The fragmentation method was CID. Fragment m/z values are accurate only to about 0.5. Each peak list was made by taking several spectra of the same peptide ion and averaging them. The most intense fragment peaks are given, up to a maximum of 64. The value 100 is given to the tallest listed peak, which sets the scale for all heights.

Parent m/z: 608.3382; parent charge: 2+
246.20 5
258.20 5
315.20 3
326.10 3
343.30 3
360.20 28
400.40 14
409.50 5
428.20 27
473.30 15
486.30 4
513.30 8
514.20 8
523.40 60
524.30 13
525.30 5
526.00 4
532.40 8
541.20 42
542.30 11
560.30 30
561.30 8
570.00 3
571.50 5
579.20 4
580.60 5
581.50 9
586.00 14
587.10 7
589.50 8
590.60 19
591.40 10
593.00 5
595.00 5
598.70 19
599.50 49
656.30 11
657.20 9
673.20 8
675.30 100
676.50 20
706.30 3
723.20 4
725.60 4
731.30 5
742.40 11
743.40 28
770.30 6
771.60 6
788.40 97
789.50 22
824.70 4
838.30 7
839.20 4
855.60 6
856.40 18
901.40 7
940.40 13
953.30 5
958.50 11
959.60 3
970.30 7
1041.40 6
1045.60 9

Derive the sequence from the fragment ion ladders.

The precursor at m/z 608.3382, charge 2+, has a neutral mass of 1214.662 Da.

Reading from the C-terminal end, the y series starts at water plus a proton (19.018):
y2 246.20: +227.18 = a gap (could be A + R, or K/Q + V, or L/I + N, in either order)
y3 360.20: +114.00 = N
y4 473.30: +113.10 = L/I
y5 560.30: +87.00 = S
y6 675.30: +115.00 = D
y7 788.40: +113.10 = L/I
y8 901.40: +113.00 = L/I
y9 958.50: +57.10 = G
y10 1045.60: +87.10 = S
What remains between the final y ion and the whole peptide (MH+)? 170.07 = a gap (could be A + V, or G + L/I, in either order)

The b series is read from the N-terminus and starts from a proton (1.007):
b? 258.20: +257.19 = a gap (could be A + W, or E + K/Q, or R + T, in either order)
b? 315.20: +57.00 = G
b? 428.20: +113.00 = L/I
b? 541.20: +113.00 = L/I
b? 656.30: +115.10 = D
b? 743.40: +87.10 = S
b? 856.40: +113.00 = L/I
b? 1041.40: +185.00 = a gap (could be A + N, or G + K/Q, in either order)
Gap from the last b ion to MH+ - H2O: 156.26 = R

b 1041.40 plus y 246.20 differs from the neutral mass plus two protons by 70.92 = A

From these steps alone: <170.07>SGLLDSLNAR. L stands for leucine or isoleucine, which have the same mass.

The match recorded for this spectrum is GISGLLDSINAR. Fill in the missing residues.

170.07 Da is GI, whose residues add up to 170.106.
Total: 1214.662 Da calculated, 1214.662 Da from the precursor.

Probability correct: 0.99
Explained peaks: 246.20 (y2); 360.20 (y3); 473.30 (y4); 560.30 (y5); 675.30 (y6); 788.40 (y7); 901.40 (y8); 958.50 (y9); 1045.60 (y10); 523.40 (y10(2+)); 258.20 (b3); 315.20 (b4); 428.20 (b5); 541.20 (b6); 656.30 (b7); 743.40 (b8); 856.40 (b9); 1041.40 (b11); 770.30 (y7-18); 940.40 (y9-18); 513.30 (a6); 599.50 (prec-18(2+)); 561.30 (y5 iso1); 789.50 (y7 iso1); 959.60 (y9 iso1)